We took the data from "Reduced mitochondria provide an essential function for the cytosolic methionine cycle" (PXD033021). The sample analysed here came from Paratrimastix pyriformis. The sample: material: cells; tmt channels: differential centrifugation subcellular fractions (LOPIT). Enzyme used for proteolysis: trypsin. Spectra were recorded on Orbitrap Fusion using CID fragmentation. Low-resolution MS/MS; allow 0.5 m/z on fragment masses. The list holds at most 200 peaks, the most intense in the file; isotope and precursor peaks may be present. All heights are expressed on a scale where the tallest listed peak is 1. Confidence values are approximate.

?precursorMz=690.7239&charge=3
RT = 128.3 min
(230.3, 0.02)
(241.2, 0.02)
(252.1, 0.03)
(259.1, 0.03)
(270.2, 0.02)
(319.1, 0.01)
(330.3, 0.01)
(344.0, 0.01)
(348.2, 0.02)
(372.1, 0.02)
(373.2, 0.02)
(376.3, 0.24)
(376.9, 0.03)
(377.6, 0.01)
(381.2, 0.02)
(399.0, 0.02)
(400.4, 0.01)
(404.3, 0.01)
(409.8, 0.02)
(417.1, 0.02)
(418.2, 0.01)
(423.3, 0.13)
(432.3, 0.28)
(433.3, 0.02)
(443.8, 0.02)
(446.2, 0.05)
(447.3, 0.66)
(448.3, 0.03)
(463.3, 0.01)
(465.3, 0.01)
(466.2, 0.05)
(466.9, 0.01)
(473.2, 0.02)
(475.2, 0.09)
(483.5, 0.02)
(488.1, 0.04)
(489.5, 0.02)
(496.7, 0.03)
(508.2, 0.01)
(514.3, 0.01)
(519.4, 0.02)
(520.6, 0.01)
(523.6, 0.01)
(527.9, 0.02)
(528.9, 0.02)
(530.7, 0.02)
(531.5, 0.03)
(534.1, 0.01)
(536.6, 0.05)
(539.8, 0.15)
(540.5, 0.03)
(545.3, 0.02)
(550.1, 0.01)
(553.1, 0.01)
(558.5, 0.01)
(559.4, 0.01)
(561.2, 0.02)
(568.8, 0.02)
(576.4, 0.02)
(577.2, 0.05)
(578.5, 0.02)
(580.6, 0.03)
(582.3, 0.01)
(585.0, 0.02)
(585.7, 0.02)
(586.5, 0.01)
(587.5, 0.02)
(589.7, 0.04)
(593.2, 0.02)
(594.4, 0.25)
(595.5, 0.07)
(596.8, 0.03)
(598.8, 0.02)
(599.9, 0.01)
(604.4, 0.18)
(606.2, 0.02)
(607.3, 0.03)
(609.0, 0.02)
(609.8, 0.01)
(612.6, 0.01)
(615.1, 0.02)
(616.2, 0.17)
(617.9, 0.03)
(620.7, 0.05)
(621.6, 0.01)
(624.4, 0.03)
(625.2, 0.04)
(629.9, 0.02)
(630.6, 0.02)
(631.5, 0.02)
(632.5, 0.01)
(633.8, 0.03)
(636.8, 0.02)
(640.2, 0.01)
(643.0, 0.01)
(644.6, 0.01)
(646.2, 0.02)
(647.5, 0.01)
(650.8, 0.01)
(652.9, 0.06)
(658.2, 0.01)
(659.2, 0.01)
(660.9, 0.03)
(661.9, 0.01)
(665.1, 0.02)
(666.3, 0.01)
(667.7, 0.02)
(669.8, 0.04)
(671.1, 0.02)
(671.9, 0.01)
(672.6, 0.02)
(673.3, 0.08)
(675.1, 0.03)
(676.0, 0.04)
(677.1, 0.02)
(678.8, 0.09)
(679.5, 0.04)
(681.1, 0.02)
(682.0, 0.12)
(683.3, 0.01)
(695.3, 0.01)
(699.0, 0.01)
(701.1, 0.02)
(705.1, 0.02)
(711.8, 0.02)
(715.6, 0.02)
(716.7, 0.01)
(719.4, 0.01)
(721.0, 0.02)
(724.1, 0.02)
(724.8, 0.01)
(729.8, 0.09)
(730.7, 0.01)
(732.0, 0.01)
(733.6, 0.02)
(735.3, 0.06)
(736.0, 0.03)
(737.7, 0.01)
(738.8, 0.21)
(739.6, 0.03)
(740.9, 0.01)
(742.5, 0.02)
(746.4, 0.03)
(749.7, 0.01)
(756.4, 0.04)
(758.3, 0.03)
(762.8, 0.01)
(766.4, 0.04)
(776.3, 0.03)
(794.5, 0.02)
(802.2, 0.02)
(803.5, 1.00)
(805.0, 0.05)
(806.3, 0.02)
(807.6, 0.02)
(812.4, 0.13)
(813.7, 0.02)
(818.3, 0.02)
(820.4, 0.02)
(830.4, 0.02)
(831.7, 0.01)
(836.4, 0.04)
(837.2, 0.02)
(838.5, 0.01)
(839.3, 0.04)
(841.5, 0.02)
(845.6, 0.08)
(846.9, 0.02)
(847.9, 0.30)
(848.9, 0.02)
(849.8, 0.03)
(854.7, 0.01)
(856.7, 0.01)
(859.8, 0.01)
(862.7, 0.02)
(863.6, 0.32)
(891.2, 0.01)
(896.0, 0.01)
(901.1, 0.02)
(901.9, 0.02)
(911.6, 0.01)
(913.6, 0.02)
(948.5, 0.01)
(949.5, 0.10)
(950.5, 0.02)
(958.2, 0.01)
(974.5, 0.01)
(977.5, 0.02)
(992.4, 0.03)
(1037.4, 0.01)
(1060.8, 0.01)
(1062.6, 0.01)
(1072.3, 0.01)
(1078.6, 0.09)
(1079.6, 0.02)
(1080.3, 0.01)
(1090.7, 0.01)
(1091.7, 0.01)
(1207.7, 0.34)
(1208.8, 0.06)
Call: [TMT6plex]-LTSGFTLEEPATFAK[TMT6plex]
Match confidence: 99%
Competing matches: nothing close
PTMs: a TMT 6/10/11-plex tag on the N-terminus and a TMT 6/10/11-plex tag on K15
Theoretical neutral mass: 2069.1451 Da
Explained intensity: 54%
Bonds covered: 8 of 14
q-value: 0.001
Source protein: Heat shock cognate protein 80 (PAPYR_10230, A0ABQ8UAM0)
Observed mass: 2069.150 Da
Termini: one end was not made by the enzyme
Order not shown by the fragments: L1-T6, A11-T12
Ion assignments: y1 at 376.3; y6(2+) at 432.3; y2 at 447.3; y2 M+1 at 448.3; b7(2+) at 475.2; b8(2+) at 539.8; y3-H2O at 576.4; y3 at 594.4; y3 M+1 at 595.5; b9(2+) at 604.4; y9(2+) at 617.9; b10(2+) at 652.9; b12-H2O(2+) at 729.8; b12(2+) at 738.8; y5 at 766.4; b13-H2O(2+) at 803.5; b13(2+) at 812.4; b14(2+) at 847.9; y6 at 863.6; b7 at 949.5; b7 M+1 at 950.5; b8 at 1078.6; b8 M+1 at 1079.6; b9 at 1207.7; b9 M+1 at 1208.8